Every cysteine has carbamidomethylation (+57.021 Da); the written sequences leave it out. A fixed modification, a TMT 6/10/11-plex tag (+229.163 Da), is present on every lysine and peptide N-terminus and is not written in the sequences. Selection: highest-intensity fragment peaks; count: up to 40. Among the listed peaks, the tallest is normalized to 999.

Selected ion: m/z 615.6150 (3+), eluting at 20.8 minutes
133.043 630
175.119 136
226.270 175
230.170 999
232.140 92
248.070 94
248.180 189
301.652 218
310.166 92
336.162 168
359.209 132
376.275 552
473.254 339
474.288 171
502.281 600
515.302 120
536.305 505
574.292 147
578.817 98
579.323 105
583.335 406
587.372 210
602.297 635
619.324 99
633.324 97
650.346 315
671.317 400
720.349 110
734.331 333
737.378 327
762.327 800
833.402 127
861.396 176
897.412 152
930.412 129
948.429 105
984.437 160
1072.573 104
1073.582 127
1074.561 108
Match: ENECVSCSNCK, probability 0.99
Modified residues: only the fixed ones; Calculated mass: 1843.8268 Da; Mass error: -2.0 ppm; Explained intensity: 64%; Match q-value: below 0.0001; From protein: Tumor necrosis factor receptor superfamily member 1A (TNFRSF1A, P19438); Location: 176-186; Residues whose order the peaks leave open: none
Ions assigned:
133.043 630 imm. C(cam)
175.119 136 n/a
226.270 175 n/a
230.170 999 whole tag
232.140 92 n/a
248.070 94 internal SC
248.180 189 n/a
301.652 218 n/a
310.166 92 n/a
336.162 168 n/a
359.209 132 b1
376.275 552 y1
473.254 339 b2
474.288 171 n/a
502.281 600 n/a
515.302 120 n/a
536.305 505 y2
574.292 147 n/a
578.817 98 n/a
579.323 105 n/a
583.335 406 n/a
587.372 210 n/a
602.297 635 b3
619.324 99 n/a
633.324 97 y3-NH3
650.346 315 y3
671.317 400 n/a
720.349 110 y4-NH3
734.331 333 a4
737.378 327 y4
762.327 800 b4
833.402 127 a5
861.396 176 b5
897.412 152 y5
930.412 129 b6-H2O
948.429 105 b6
984.437 160 y6
1072.573 104 n/a
1073.582 127 n/a
1074.561 108 n/a

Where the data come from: Sample species: Homo sapiens. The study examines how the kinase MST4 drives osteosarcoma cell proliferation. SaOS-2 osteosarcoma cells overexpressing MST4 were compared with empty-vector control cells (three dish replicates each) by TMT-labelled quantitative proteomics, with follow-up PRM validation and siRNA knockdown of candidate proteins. Recorded for this sample: strain: SaOS-2; material: osteosarcoma cells; tmt mix: MST4 overexpression and empty vector control, three replicates each. Digested with trypsin. Fragmentation by HCD; spectra measured on Orbitrap Fusion.